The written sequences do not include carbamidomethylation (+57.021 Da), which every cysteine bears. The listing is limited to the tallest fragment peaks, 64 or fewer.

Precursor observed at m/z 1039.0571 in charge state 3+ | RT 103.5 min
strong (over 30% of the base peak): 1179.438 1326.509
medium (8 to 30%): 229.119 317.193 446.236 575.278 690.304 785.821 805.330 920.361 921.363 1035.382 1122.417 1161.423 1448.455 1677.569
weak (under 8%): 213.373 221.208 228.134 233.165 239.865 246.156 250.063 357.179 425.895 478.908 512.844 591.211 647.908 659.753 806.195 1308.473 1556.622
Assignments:
| m/z | ion |
|---|---|
| 246.156 | y_2 +AR |
| 317.193 | y_3 +A |
| 446.236 | y_4 +E |
| 575.278 | y_5 +E |
| 690.304 | y_6 +D |
| 805.330 | y_7 +D |
| 920.361 | y_8 +D |
| 1035.382 | y_9 +D |
| 1122.417 | y_10 +S |
| 1179.438 | y_11 +G |
| 1326.509 | y_12 +F |
| 228.134 | b_2 +QV |
| 357.179 | b_3 +E |
| 1448.455 | b_13 |
| 1161.423 | y_11-H2O |
| 229.119 | internal-VE |
| 921.363 | y_8 isotope |
Proposed peptide: QVENGDDDDDDDDIDLFGSDDDDEEAAR (0.99)
Modifications: none
Molecular formula: C121H175N33O64
Precursor mass error: +1.3 ppm
Intensity explained: 75%
Cleavages seen: 14 of 27
Protein match: Eukaryotic translation elongation factor 1 delta a (guanine nucleotide exchange protein) (eef1da, A0A671VHR0)
Precursor neutral mass: 3114.149 Da
Residues the ladder does not order: Q1-V2, N4-D13, I14-L16, A27-R28

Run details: The sample is from Sparus aurata. Sample conditions: material: skin mucus; treatment: hypoxia. Digest: trypsin. The mass spectrometer was Q Exactive.